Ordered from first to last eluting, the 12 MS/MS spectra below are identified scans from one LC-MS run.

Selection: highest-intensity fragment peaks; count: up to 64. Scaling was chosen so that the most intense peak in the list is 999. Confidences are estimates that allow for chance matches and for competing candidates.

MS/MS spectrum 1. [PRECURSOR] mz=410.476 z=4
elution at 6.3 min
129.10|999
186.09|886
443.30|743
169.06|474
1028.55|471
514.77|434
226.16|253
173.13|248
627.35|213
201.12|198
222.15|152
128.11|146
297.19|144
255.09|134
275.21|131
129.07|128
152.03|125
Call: GQVTPKPEGSSQPAKK [strong, 90%]
Calculated monoisotopic mass: 1637.8737 Da | Bonds covered: 5 of 15 | Observed mass: 1637.875 Da | Order taken from the database: G1-Q2, V3-T4, P5-K6, P7-Q12, P13-A14
Fragment ions:
275.21 → y_2
443.30 → y_4
222.15 → y_4^2+
1028.55 → y_10
514.77 → y_10^2+
627.35 → y_12^2+
186.09 → b_2
129.10 → y_1-18
169.06 → b_2-17
173.13 → int(VT-28)
201.12 → int(VT)
226.16 → int(PK)
297.19 → int(PAK)

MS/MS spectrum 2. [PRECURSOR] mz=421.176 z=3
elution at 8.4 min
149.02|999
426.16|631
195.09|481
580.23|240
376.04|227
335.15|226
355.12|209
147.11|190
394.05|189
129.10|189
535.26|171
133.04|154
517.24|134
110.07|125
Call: GHC(cam)APGM(ox)EC(cam)VK [strong, 95%]
Calculated monoisotopic mass: 1260.5049 Da | Bonds covered: 6 of 10 | Observed mass: 1260.506 Da | Order taken from the database: G1-H2, P5-G6, E8-V10
Fragment ions:
147.11 → y_1
535.26 → y_4
195.09 → b_2
355.12 → b_3
426.16 → b_4
580.23 → b_6
129.10 → y_1-18
517.24 → y_4-18
110.07 → imm(H)
133.04 → imm(C(cam))

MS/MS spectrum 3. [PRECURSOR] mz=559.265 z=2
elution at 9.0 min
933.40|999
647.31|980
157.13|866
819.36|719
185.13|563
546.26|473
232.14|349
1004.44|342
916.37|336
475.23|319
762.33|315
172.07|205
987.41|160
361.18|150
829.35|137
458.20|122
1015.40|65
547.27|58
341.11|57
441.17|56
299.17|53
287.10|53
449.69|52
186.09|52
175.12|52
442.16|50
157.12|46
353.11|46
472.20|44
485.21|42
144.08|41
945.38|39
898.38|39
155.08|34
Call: LANGDTANEGR [very strong, 99%]
Calculated monoisotopic mass: 1116.5160 Da | Bonds covered: 10 of 10 | Observed mass: 1116.515 Da | Order taken from the database: none
Fragment ions:
175.12 → y_1
232.14 → y_2
361.18 → y_3
475.23 → y_4
546.26 → y_5
647.31 → y_6
762.33 → y_7
819.36 → y_8
933.40 → y_9
1004.44 → y_10
185.13 → b_2
299.17 → b_3
458.20 → y_4-17
916.37 → y_9-17
987.41 → y_10-17
157.13 → a_2
144.08 → int(NG-28)
172.07 → int(NG)
186.09 → int(AN)
287.10 → int(NGD)

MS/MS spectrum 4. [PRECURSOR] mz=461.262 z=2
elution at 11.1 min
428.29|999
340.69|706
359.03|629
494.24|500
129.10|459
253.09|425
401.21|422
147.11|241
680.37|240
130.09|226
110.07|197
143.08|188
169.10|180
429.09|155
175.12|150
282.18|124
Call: AAVHDPALK [very strong, 98%]
Calculated monoisotopic mass: 920.5080 Da | Bonds covered: 4 of 8 | Observed mass: 920.509 Da | Order taken from the database: H4-D5, P6-L8
Fragment ions:
147.11 → y_1
428.29 → y_4
680.37 → y_6
340.69 → y_6^2+
143.08 → b_2
494.24 → b_5
129.10 → y_1-18
130.09 → y_1-17
169.10 → int(PA)
253.09 → int(HD)
282.18 → int(PAL)
110.07 → imm(H)

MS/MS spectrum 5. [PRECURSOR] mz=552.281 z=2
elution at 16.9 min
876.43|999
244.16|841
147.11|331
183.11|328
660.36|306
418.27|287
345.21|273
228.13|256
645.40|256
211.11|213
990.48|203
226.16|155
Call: LNSETDVTPK [very strong, 99%]
Calculated monoisotopic mass: 1102.5506 Da | Bonds covered: 6 of 9 | Observed mass: 1102.547 Da | Order taken from the database: S3-E4, T5-V7
Fragment ions:
147.11 → y_1
244.16 → y_2
345.21 → y_3
660.36 → y_6
876.43 → y_8
990.48 → y_9
228.13 → b_2
226.16 → y_2-18
211.11 → b_2-17

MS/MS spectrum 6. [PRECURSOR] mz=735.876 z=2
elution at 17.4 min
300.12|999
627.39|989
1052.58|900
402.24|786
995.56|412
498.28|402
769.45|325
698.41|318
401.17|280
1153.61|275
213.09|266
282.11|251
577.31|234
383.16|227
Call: (ac)-STSTGPEAAPKPSAK [very strong, 99%]
Calculated monoisotopic mass: 1469.7362 Da | Bonds covered: 7 of 14 | Observed mass: 1469.737 Da | Order taken from the database: S1-S3, P6-E7, P10-K11, P12-K15
Fragment ions:
402.24 → y_4
627.39 → y_6
698.41 → y_7
769.45 → y_8
995.56 → y_10
498.28 → y_10^2+
1052.58 → y_11
1153.61 → y_12
577.31 → y_12^2+
213.09 → b_2-18
300.12 → b_3-18
401.17 → b_4-18

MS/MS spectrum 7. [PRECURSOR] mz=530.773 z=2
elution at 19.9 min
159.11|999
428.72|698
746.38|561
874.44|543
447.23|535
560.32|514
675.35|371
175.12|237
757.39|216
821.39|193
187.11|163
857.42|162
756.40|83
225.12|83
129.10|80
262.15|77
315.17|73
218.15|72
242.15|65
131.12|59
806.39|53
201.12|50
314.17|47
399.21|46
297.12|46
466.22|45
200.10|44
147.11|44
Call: SVQADLGQSR [very strong, 99%]
Calculated monoisotopic mass: 1059.5309 Da | Bonds covered: 7 of 9 | Observed mass: 1059.531 Da | Order taken from the database: S1-V2, G7-Q8
Fragment ions:
175.12 → y_1
262.15 → y_2
447.23 → y_4
560.32 → y_5
675.35 → y_6
746.38 → y_7
874.44 → y_8
187.11 → b_2
315.17 → b_3
857.42 → y_8-17
428.72 → y_8-18^2+
159.11 → a_2
200.10 → int(QA)

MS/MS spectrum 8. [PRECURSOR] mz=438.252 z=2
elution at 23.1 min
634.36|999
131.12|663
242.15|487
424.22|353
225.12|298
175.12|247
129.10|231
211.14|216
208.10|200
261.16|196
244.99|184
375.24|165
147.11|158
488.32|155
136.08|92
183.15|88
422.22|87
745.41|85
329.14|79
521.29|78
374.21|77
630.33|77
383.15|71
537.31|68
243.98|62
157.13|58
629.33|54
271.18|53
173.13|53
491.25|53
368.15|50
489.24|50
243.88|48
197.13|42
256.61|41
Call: LQPLYNK [very strong, 99%]
Calculated monoisotopic mass: 874.4913 Da | Bonds covered: 5 of 6 | Observed mass: 874.489 Da | Order taken from the database: L1-Q2
Fragment ions:
147.11 → y_1
261.16 → y_2
424.22 → y_3
537.31 → y_4
634.36 → y_5
242.15 → b_2
129.10 → y_1-18
225.12 → b_2-17
183.15 → int(PL-28)
211.14 → int(PL)
374.21 → int(PLY)
136.08 → imm(Y)

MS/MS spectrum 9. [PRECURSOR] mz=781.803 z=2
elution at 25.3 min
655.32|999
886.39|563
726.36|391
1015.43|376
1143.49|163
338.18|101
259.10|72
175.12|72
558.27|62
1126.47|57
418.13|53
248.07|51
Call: GDSC(cam)QEC(cam)APGYYR [very strong, 99%]
Calculated monoisotopic mass: 1561.5926 Da | Bonds covered: 8 of 12 | Observed mass: 1561.591 Da | Order taken from the database: G1-C4, G10-Y11
Fragment ions:
175.12 → y_1
338.18 → y_2
558.27 → y_4
655.32 → y_5
726.36 → y_6
886.39 → y_7
1015.43 → y_8
1143.49 → y_9
248.07 → int(SC(cam))

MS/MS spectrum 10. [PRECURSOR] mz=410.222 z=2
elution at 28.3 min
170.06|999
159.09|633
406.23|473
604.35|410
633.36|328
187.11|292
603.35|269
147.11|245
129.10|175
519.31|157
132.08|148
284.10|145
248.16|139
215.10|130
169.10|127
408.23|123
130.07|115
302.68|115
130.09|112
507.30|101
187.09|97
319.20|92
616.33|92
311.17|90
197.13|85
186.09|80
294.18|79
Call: WNISATK [very strong, 99%]
Calculated monoisotopic mass: 818.4287 Da | Bonds covered: 6 of 6 | Observed mass: 818.429 Da | Order taken from the database: none
Fragment ions:
147.11 → y_1
248.16 → y_2
319.20 → y_3
406.23 → y_4
519.31 → y_5
633.36 → y_6
129.10 → y_1-18
130.09 → y_1-17
616.33 → y_6-17
284.10 → b_2-17
159.09 → imm(W)

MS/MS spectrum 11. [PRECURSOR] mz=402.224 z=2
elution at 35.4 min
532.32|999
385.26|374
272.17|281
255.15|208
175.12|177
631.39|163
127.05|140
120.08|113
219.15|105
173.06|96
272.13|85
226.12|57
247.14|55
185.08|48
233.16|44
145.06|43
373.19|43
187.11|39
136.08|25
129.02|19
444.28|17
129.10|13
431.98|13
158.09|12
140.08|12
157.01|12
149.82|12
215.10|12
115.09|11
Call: GDVFIPR [very strong, 99%]
Calculated monoisotopic mass: 802.4337 Da | Bonds covered: 5 of 6 | Observed mass: 802.433 Da | Order taken from the database: G1-D2
Fragment ions:
175.12 → y_1
272.17 → y_2
385.26 → y_3
532.32 → y_4
631.39 → y_5
173.06 → b_2
272.13 → b_3
158.09 → y_1-17
255.15 → y_2-17
145.06 → a_2
187.11 → int(DV-28)
215.10 → int(DV)
219.15 → int(VF-28)
247.14 → int(VF)
120.08 → imm(F)

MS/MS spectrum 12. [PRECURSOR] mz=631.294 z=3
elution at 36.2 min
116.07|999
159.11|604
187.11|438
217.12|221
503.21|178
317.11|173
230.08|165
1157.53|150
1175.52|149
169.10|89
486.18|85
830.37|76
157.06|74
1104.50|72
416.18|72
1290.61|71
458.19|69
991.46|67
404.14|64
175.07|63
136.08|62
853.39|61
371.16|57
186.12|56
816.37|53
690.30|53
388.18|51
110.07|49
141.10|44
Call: VSSDNVADLHDKYSGSTP [strong, 90%]
Calculated monoisotopic mass: 1890.8595 Da | Bonds covered: 6 of 17 | Observed mass: 1890.860 Da | Order taken from the database: V1-S2, S3-N5, A7-L9, H10-S16
Fragment ions:
116.07 → y_1
217.12 → y_2
991.46 → y_9
1290.61 → y_12
853.39 → y_16^2+
187.11 → b_2
503.21 → b_5
169.10 → b_2-18
371.16 → b_4-18
486.18 → b_5-17
159.11 → a_2
157.06 → int(SS-18)
175.07 → int(SS)
230.08 → int(DN)
317.11 → int(SDN)
404.14 → int(SSDN)
416.18 → int(SDNV)
110.07 → imm(H)
136.08 → imm(Y)

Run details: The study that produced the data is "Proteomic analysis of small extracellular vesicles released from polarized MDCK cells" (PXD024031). The specimen is from Canis lupus familiaris. The study asks whether polarized epithelial cells release distinct types of small extracellular vesicles from their apical and basolateral sides. Small extracellular vesicles were isolated from the conditioned media of polarized MDCK cells grown on culture inserts and analysed by shotgun proteomics. Sample details: strain: MDCK; material: small extracellular vesicles (100,000 g pellet) from conditioned medium; medium: culture medium without fetal bovine serum. Proteolysis was carried out with trypsin. The instrument was Q Exactive.